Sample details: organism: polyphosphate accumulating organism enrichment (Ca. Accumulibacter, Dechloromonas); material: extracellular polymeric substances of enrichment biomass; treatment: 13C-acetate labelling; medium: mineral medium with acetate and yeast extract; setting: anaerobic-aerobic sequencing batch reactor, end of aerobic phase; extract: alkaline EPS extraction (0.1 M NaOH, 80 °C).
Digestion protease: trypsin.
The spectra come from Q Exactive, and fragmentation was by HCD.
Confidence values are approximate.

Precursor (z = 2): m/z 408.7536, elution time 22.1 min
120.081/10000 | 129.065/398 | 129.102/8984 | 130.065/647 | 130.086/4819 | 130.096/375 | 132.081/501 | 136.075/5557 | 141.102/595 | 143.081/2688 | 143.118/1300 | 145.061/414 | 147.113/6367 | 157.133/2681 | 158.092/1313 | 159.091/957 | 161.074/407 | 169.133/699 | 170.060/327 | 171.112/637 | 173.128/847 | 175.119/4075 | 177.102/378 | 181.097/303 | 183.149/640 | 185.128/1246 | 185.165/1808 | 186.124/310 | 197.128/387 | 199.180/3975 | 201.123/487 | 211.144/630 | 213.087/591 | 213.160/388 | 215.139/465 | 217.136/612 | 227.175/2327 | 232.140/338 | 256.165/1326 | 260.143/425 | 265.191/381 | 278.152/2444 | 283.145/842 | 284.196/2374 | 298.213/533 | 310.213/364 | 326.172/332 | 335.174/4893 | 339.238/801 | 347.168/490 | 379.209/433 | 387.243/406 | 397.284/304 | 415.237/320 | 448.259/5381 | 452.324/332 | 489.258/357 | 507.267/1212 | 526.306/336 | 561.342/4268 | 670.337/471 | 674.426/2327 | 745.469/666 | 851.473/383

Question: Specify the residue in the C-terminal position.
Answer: Residue: lysine (K).

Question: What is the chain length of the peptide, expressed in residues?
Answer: Number of residues: 8.

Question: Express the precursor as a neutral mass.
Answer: Neutral mass: 815.493 Da; formula: (m/z − 1.00728) × 2.

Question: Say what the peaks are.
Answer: y1 +K (147.113), y2 +M (278.152), y3 +G (335.174), y4 +L (448.259), y5 +L (561.342), y6 +I (674.426), y7 +A (745.469), b2 +AA (143.081), b3 +I (256.165), y1-H2O (129.102), y1-NH3 (130.086), y2-H2O (260.143), internal LLG (284.196), internal AIL (298.213), internal LLGM (415.237)

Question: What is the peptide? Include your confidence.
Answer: AAILLGMK
Estimated confidence: 0.99

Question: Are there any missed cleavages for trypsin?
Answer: Missed sites: 0.

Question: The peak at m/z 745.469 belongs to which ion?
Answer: m/z 745.469 is assigned as y7, that is, the last 7 residues (AILLGMK), charge 1+.

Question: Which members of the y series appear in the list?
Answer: y1, y2, y3, y4, y5, y6 and y7.